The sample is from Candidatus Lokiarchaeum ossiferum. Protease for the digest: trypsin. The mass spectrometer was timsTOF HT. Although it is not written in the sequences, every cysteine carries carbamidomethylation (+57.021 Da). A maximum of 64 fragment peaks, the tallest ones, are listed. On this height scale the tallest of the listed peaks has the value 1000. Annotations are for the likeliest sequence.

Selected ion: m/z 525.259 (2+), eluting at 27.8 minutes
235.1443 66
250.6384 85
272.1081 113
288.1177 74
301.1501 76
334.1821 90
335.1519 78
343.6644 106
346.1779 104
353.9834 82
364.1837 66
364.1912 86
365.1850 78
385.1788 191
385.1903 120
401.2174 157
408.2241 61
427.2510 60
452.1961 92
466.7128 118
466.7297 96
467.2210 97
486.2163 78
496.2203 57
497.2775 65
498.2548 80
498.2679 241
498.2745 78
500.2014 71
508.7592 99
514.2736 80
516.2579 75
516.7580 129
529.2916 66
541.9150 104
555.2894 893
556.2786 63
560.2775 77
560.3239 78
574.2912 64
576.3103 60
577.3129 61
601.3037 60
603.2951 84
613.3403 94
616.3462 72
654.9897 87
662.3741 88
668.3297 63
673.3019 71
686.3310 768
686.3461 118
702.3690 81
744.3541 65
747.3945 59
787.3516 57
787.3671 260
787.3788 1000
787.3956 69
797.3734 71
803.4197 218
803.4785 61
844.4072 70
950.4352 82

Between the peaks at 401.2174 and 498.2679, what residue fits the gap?
The distance between the peaks is 97.0505, which fits the residue mass of proline (P), 97.0528.

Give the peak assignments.
y7 787.3788
y5 555.2894
y6 686.3310
y4 498.2679
y3 401.2174
y7-18^2 385.1903
y8-18^2 466.7128
y6^2 343.6644
b3-18 346.1779
y8 950.4352
y6-17^2 335.1519
p-18^2 516.2579
a2 235.1443
b3 364.1837
y6-18 668.3297

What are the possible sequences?
VYTMGPPRE, confident, 99%

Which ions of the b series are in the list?
b3.

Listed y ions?
y3, y4, y5, y6, y7 and y8.

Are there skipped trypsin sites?
Missed after R8; count 1.

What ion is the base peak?
At m/z 787.3788: y7, corresponding to the last 7 residues (TMGPPRE), charge 1+.